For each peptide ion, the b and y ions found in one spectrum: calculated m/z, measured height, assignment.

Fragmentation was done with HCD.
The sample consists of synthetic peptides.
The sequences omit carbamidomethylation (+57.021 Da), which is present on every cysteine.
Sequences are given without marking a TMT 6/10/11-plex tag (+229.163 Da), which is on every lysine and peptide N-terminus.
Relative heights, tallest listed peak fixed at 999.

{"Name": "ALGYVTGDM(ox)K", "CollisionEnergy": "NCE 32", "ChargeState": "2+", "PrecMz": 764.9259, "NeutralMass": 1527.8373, "msms": [[301.207, 976, "b1+"], [376.276, 321, "y1+"], [414.291, 620, "b2+"], [471.313, 494, "b3+"], [523.311, 505, "y2+"], [634.376, 609, "b4+"], [695.360, 115, "y4+"], [796.407, 218, "y5+"], [834.492, 207, "b6+"], [891.514, 80, "b7+"], [895.476, 138, "y6+"], [1006.541, 999, "b8+"], [1115.560, 149, "y8+"], [1228.645, 103, "y9+"]]}

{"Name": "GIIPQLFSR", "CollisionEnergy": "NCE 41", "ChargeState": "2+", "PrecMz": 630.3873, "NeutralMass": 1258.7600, "msms": [[175.119, 350, "y1+"], [262.151, 70, "y2+"], [287.192, 320, "b1+"], [400.276, 759, "b2+"], [409.219, 40, "y3+"], [513.360, 999, "b3+"], [522.303, 70, "y4+"], [610.413, 30, "b4+"], [650.362, 20, "y5+"], [738.471, 440, "b5+"], [747.415, 490, "y6+"], [851.555, 110, "b6+"], [860.499, 160, "y7+"], [973.583, 70, "y8+"], [998.624, 30, "b7+"]]}

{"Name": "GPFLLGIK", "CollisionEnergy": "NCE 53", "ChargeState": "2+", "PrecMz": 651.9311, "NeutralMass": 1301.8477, "msms": [[287.192, 919, "b1+"], [376.276, 559, "y1+"], [384.244, 140, "b2+"], [489.360, 120, "y2+"], [531.313, 999, "b3+"], [546.381, 320, "y3+"], [644.397, 430, "b4+"], [659.465, 100, "y4+"], [757.481, 120, "b5+"], [772.549, 40, "y5+"], [814.502, 100, "b6+"]]}